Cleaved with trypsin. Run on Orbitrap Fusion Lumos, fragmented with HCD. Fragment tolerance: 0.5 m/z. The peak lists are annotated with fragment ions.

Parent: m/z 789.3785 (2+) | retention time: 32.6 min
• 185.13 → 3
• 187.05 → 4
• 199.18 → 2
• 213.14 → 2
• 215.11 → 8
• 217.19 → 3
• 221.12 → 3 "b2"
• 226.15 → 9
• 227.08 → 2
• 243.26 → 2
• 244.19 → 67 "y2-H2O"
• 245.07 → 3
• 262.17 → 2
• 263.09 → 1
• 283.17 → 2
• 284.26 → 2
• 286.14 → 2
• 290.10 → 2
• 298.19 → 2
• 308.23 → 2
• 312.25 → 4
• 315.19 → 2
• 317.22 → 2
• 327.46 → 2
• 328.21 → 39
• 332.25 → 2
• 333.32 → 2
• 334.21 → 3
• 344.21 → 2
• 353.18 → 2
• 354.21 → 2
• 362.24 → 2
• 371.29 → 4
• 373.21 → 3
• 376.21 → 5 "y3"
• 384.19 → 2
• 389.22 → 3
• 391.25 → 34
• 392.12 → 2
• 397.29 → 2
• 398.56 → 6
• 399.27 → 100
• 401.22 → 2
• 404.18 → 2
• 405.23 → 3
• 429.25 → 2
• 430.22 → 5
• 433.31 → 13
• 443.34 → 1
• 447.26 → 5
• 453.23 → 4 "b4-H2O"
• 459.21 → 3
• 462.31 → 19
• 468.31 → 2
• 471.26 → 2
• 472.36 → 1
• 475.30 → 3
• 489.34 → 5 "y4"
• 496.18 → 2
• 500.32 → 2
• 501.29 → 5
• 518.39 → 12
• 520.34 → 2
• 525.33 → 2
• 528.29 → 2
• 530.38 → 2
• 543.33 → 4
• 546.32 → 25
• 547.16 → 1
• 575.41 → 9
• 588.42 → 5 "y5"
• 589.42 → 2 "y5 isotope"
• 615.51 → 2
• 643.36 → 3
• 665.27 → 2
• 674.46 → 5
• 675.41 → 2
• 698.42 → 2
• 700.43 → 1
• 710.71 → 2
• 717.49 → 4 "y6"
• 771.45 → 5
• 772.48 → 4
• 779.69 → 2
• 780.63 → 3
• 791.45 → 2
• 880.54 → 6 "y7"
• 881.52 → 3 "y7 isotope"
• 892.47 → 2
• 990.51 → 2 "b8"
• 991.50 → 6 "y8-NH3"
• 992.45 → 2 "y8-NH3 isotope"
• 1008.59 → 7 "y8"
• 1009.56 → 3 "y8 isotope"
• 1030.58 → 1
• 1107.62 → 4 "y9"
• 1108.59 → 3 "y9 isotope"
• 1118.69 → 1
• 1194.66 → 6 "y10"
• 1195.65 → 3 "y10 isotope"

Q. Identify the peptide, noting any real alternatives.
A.
1. YGYSVQYEVLNDK | firm